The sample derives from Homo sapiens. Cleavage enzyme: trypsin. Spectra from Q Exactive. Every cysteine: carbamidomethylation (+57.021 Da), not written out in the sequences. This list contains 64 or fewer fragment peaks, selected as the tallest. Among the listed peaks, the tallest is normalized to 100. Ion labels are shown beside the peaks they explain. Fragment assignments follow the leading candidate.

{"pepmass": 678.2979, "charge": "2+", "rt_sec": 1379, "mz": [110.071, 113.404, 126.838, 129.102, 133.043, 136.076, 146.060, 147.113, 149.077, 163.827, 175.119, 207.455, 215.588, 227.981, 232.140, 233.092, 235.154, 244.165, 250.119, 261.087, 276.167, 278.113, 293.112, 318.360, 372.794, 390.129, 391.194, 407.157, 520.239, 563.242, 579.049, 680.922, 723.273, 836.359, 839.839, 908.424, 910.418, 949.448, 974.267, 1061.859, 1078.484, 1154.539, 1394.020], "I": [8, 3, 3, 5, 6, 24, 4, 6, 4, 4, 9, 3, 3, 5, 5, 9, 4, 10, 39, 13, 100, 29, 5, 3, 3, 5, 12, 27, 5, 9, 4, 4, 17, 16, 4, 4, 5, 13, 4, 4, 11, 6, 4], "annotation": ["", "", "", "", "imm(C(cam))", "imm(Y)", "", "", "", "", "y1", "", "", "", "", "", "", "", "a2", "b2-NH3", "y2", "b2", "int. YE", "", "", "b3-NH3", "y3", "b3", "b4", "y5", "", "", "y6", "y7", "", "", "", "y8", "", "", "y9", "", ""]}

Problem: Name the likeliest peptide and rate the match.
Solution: NYELLCGDN[Deamidated]TR 0.99

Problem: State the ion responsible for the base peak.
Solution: You are looking at y2 at m/z 276.167, which corresponds to the last 2 residues (TR), charge 1+.

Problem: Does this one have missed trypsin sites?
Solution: No site was missed.

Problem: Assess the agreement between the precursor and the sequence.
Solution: Taking 678.2984 as the calculated m/z, the error equals -0.8 ppm.